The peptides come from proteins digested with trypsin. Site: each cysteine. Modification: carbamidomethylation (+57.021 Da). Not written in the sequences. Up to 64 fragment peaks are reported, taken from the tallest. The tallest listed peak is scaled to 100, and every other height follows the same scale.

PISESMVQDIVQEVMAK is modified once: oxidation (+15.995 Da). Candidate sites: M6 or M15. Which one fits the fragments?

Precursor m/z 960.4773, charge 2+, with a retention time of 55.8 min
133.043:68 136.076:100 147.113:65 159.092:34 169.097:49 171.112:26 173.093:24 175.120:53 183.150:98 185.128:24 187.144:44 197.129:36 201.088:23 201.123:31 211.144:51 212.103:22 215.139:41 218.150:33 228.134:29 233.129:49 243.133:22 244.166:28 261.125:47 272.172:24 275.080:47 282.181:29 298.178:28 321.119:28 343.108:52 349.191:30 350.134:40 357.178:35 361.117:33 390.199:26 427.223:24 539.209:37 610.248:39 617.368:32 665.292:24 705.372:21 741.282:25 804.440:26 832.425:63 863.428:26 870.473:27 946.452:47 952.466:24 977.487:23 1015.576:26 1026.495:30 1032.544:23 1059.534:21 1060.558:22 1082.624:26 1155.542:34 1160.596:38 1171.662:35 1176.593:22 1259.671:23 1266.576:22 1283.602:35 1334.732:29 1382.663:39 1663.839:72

y3 at 349.191, y7 at 804.440 and y10 at 1160.596 can be matched with the modification on M6, but not with it on M15. Position of the modification: M6. Written out: PISESM(+15.99)VQDIVQEVMAK.

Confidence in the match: 0.99
Peak assignments: y1 at 147.113, a2 at 183.150, y2-17 at 201.123, b2 at 211.144, y2 at 218.150, b3 at 298.178, y3 at 349.191, internal QDI at 357.178, b4 at 427.223, y6 at 705.372, y7 at 804.440, y9 at 1032.544, y10 at 1160.596, y11 at 1259.671